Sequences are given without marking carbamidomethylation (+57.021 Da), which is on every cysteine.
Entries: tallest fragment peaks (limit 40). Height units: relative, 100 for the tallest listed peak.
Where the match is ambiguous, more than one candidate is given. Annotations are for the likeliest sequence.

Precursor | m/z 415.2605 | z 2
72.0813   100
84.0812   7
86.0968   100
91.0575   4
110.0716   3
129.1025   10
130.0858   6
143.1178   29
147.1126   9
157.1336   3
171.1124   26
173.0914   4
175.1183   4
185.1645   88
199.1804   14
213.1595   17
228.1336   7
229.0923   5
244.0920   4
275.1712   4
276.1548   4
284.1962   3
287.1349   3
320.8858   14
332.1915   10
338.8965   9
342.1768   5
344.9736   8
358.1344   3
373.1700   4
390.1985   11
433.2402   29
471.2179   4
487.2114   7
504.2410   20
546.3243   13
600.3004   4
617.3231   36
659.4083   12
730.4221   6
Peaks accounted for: 86.0968 = immonium L/I, 72.0813 = immonium V, 143.1178 = a2, 433.2402 = y5, 171.1124 = b2, 546.3243 = y6, 659.4083 = y7, 129.1025 = y1-H2O, 332.1915 = y4, 147.1126 = y1, 84.0812 = immonium K-NH3, 130.0858 = y1-NH3, 275.1712 = y3, 284.1962 = b3, 287.1349 = int TGGA
Best hit: VALITGGAK
Assignment confidence: 99%
Elemental formula: C37H68N10O11; Calculated monoisotopic mass: 828.5069 Da; Mass error: -0.5 ppm; Intensity explained: 55%; Precursor neutral mass: 828.506 Da; Stretches of unproven order: V1-A2, G7-A8

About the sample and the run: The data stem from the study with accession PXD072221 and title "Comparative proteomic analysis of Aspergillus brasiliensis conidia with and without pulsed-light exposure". Taxonomy: Aspergillus brasiliensis CBS 101740. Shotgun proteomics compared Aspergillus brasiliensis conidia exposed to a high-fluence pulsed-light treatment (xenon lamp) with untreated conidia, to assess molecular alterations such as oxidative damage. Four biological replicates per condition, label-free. Sample details: strain: CBS 101740; material: conidia; treatment: pulsed light; dose: 1.24 J/cm2. Proteolysis was carried out with trypsin. MS/MS acquired on Q Exactive HF.